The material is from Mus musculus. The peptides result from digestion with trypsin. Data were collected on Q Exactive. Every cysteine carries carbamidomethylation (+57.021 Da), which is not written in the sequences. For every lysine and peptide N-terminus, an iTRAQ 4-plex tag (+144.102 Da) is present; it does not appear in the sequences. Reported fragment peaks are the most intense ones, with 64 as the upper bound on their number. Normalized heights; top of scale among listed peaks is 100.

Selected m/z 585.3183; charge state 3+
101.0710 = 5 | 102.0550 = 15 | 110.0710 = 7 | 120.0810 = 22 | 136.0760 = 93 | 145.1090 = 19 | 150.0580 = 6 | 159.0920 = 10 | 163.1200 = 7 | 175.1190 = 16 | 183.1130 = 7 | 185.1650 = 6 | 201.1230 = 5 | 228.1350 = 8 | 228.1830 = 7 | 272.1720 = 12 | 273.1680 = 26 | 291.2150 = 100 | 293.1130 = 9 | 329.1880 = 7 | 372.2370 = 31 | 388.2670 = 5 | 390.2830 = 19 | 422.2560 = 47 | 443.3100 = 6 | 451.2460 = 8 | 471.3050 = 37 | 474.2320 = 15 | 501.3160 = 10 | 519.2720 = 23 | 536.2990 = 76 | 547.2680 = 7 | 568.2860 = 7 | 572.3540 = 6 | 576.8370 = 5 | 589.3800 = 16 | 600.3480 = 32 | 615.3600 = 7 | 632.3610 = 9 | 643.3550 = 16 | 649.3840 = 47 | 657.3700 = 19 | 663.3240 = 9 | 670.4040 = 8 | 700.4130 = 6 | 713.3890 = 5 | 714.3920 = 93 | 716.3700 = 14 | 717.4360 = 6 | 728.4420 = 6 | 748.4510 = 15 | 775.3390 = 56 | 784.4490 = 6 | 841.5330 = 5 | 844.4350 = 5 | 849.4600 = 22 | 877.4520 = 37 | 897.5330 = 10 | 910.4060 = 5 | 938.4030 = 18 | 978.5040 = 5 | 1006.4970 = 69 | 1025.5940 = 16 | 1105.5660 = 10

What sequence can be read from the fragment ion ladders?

Since the precursor at m/z 585.3183 has charge 3+, its neutral mass is 1752.933 Da.

Reading from the C-terminal end, the y series starts at water plus a proton (19.018):
y1 291.2150: +272.1972 = K(+144.10)
y2 422.2560: +131.0410 = M
y3 536.2990: +114.0430 = N
y4 649.3840: +113.0850 = L/I
y5 748.4510: +99.0670 = V
MH+ minus the last y ion: 1005.49 = a gap, not read here

Start at 1.007 (a proton) and follow the b series from the N-terminus:
b1 273.1680: +272.1607 = Q with the terminal +144.10
b2 372.2370: +99.0690 = V
b3 471.3050: +99.0680 = V
b4 600.3480: +129.0430 = E
b5 657.3700: +57.0220 = G
b6 714.3920: +57.0220 = G
b7 877.4520: +163.0600 = Y
b8 1006.4970: +129.0450 = E
b9 1105.5660: +99.0690 = V

Answer: the peptide is QVVEGGYEVLNMK, with calculated mass 1752.932 Da. The steps do not tell L from I, so the letters chosen there are not shown by the ladders.

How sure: firm, 99%
Fragment ions: 101.0710 [imm. Q] | 102.0550 [imm. E] | 136.0760 [imm. Y] | 145.1090 [tag ion] | 228.1350 [internal-LN] | 273.1680 [b(1)] | 291.2150 [y(1)] | 293.1130 [internal-YE] | 372.2370 [b(2)] | 422.2560 [y(2)] | 443.3100 [a(3)] | 471.3050 [b(3)] | 519.2720 [y(3)-17] | 536.2990 [y(3)] | 572.3540 [a(4)] | 600.3480 [b(4)] | 632.3610 [y(4)-17] | 649.3840 [y(4)] | 657.3700 [b(5)] | 714.3920 [b(6)] | 748.4510 [y(5)] | 849.4600 [a(7)] | 877.4520 [b(7)] | 978.5040 [a(8)] | 1006.4970 [b(8)] | 1105.5660 [b(9)]